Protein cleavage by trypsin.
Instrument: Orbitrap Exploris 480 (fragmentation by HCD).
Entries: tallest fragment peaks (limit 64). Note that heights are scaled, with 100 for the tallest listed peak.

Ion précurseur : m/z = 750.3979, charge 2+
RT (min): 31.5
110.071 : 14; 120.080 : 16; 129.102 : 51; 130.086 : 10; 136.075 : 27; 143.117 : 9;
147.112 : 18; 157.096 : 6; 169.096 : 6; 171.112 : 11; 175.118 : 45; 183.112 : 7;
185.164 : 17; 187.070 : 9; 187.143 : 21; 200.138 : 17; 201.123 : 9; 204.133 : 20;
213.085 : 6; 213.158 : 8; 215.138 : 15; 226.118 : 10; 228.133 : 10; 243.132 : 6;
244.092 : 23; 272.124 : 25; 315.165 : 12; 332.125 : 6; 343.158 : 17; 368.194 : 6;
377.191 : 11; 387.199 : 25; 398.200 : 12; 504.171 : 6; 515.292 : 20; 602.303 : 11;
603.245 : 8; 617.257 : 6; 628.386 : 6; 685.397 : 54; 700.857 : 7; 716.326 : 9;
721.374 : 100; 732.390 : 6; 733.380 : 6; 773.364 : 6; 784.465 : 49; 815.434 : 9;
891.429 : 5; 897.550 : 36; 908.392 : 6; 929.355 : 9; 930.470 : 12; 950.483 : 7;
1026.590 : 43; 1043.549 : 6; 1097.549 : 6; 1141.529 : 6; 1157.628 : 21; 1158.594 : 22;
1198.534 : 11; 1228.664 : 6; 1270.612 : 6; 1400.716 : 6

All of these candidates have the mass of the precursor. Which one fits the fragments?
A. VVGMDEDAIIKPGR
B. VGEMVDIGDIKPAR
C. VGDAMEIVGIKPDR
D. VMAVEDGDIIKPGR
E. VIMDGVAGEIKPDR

C, peptide VGDAMEIVGIKPDR. The matched b and y ions number 4 for A, 4 for B, 16 for C, 3 for D and 7 for E.

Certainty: 99%
Peak labels:
m/z 175.118: y1+
m/z 387.199: y3+
m/z 515.292: y4+
m/z 685.397: y6+
m/z 784.465: y7+
m/z 897.550: y8+
m/z 1026.590: y9+
m/z 1157.628: y10+
m/z 1228.664: y11+
m/z 1400.716: y13+
m/z 700.857: y13++
m/z 157.096: b2+
m/z 272.124: b3+
m/z 343.158: b4+
m/z 603.245: b6+
m/z 716.326: b7+
m/z 129.102: a2+
m/z 315.165: a4+
m/z 143.117: int(GI-CO)
m/z 171.112: int(GI)
m/z 185.164: int(IV-CO)
m/z 187.070: int(DA)
m/z 213.085: int(PD)
m/z 213.158: int(IV)
m/z 215.138: int(EI-CO)
m/z 243.132: int(EI)
m/z 244.092: int(GDA)
m/z 332.125: int(AME)